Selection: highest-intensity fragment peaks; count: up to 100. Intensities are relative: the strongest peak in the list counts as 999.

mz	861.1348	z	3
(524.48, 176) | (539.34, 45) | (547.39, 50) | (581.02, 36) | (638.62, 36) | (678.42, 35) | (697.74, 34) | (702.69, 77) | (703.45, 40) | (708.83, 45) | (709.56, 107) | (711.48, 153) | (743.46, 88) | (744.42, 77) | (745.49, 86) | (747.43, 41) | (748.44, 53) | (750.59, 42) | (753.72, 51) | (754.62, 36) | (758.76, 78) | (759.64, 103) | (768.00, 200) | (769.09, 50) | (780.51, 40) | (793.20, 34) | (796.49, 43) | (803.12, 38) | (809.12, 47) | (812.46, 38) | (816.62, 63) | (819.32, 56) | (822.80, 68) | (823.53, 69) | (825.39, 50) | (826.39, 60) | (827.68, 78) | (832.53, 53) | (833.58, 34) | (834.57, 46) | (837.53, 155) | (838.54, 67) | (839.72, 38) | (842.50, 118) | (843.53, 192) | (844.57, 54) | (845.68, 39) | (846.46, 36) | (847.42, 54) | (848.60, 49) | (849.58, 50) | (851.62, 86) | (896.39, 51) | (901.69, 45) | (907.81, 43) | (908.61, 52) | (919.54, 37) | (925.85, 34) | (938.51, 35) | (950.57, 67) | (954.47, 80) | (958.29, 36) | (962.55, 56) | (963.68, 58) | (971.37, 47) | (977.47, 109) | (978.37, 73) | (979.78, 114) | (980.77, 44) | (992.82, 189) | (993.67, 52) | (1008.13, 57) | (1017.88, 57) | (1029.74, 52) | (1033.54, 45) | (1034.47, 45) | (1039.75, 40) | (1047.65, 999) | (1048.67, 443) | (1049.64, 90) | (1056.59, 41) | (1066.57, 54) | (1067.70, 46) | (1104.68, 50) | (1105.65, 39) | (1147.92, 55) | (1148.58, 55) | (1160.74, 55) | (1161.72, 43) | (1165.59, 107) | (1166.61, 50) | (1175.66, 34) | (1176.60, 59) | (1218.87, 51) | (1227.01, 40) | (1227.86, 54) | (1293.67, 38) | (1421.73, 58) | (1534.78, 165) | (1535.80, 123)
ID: KNNFYGGN(+0.98)GIVGAQIPLGAGIALAHK [fairly high, 90%]
Modified residues: deamidation on N8 | Elemental formula: C117H185N33O33 | Mass error: +0.5 ppm | Intensity explained: 44% | Bonds covered: 10 of 25 | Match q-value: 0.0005 | Protein's organism: Chlamydomonas reinhardtii | Measured neutral mass: 2580.383 Da | Order not shown by the fragments: K1-N8, G9-I10, G12-A13, A19-I21, A22-K26
Assigned peaks: 524.48: y11++; 539.34: y5; 711.48: b14++; 768.00: b15++; 780.51: y8; 837.53: y9; 838.54: y9 isotope; 843.53: y18++; 896.39: b8; 950.57: y10; 1047.65: y11; 1048.67: y11 isotope; 1066.57: b10; 1067.70: b10 isotope; 1148.58: b11-NH3; 1160.74: y12; 1161.72: y12 isotope; 1165.59: b11; 1166.61: b11 isotope; 1293.67: b13; 1421.73: b14; 1534.78: b15; 1535.80: b15 isotope

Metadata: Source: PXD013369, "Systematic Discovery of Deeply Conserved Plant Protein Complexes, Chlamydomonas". Organism: Chlamydomonas reinhardtii. Native lysis (liquid N2 grinding, freeze-thaw, NP40 buffer, sonication) or CelLytic PN nuclear extraction; SEC (BioSep-SEC-s4000) or mixed-bed ion exchange (PolyWAX-PolyWAX-PolyCAT); trypsin digestion (SP3 or in solution); C18 desalting; 75 min topspeed CID LC-MS/MS on Orbitrap Fusion or Fusion Lumos. Recorded for this sample: run type: fraction series; material: whole cells; fraction: 50. The peptides come from proteins digested with trypsin. The peptide ions were fragmented by CID. The fragment scans are low resolution (about ±0.5 m/z).